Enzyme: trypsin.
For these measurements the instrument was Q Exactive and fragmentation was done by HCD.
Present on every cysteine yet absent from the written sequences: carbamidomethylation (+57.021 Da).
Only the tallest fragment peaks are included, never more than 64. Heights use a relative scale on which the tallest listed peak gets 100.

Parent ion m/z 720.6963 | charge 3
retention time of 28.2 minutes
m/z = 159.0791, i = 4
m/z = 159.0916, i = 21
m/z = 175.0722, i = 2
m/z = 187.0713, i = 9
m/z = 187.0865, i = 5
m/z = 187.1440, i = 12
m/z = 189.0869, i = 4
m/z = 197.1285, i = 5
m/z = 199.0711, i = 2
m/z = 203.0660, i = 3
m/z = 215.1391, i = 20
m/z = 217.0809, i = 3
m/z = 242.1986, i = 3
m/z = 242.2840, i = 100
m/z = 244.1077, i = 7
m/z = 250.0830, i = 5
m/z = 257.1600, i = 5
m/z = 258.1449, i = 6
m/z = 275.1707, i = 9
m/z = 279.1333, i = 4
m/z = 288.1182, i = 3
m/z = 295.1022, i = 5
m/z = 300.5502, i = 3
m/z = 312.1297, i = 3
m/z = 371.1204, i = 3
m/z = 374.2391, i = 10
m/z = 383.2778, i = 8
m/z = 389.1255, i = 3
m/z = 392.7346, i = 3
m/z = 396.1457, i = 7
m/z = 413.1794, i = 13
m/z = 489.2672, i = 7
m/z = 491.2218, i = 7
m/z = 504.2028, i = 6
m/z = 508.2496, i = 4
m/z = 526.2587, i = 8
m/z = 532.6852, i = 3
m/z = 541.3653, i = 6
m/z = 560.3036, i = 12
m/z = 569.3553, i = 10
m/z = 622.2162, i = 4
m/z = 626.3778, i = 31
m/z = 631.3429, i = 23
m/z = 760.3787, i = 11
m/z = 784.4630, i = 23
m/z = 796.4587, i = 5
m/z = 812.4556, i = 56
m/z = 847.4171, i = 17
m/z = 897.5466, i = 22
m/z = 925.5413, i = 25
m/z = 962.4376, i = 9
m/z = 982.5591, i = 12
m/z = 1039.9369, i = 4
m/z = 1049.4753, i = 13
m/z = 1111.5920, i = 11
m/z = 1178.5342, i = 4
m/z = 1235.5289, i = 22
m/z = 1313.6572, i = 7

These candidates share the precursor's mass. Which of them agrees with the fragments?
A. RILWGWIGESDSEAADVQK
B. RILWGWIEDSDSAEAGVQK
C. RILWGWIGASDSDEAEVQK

A fits best.

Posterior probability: 99%
Matched peaks: 159.0916 = imm. W, 175.0722 = SD-CO internal, 187.0713 = GE internal, 189.0869 = ES-CO internal, 199.0711 = ES-H2O internal, 203.0660 = SD internal, 217.0809 = ES internal, 242.1986 = a2, 244.1077 = WG internal, 257.1600 = y2-H2O, 258.1449 = y2-NH3, 275.1707 = y2, 288.1182 = SEA internal, 374.2391 = y3, 383.2778 = b3, 489.2672 = y4, 560.3036 = y5, 569.3553 = b4, 626.3778 = b5, 631.3429 = y6, 760.3787 = y7, 784.4630 = a6, 812.4556 = b6, 847.4171 = y8, 897.5466 = a7, 925.5413 = b7, 962.4376 = y9, 982.5591 = b8, 1049.4753 = y10, 1111.5920 = b9, 1235.5289 = y12, 1313.6572 = b11